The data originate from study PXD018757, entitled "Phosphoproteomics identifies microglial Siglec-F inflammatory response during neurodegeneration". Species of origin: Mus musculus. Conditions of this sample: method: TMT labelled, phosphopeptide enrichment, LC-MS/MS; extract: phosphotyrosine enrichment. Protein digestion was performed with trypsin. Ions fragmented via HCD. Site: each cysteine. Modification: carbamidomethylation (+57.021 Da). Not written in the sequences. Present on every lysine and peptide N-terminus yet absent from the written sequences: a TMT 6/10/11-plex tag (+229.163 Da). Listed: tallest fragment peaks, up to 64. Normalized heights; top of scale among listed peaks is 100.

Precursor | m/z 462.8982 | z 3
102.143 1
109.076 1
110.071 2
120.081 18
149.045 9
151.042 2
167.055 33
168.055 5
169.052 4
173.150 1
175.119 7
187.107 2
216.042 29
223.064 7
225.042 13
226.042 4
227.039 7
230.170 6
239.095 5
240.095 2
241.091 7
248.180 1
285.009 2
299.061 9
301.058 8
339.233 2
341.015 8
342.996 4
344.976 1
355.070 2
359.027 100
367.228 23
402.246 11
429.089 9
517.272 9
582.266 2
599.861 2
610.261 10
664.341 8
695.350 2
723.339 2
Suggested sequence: HY(+79.97)LFDVQR (prob. 0.99)
Modified residues: phosphorylation on Y2
Elemental formula: C58[13C]4H93N15[15N]O18P
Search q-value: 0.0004
Source protein: ATP synthase peripheral stalk subunit b, mitochondrial (Atp5pb, Q9CQQ7)
Protein's organism: Mus musculus
Measured neutral mass: 1385.673 Da
Residues whose order the peaks leave open: V6-Q7
Peak annotations: 216.042 -> imm Y(ph), 367.228 -> b(1), 120.081 -> imm F, 402.246 -> y(3), 610.261 -> b(2), 517.272 -> y(4), 664.341 -> y(5), 175.119 -> y(1), 230.170 -> tag ion, 582.266 -> a(2), 339.233 -> a(1), 110.071 -> imm H, 723.339 -> b(3), 695.350 -> a(3)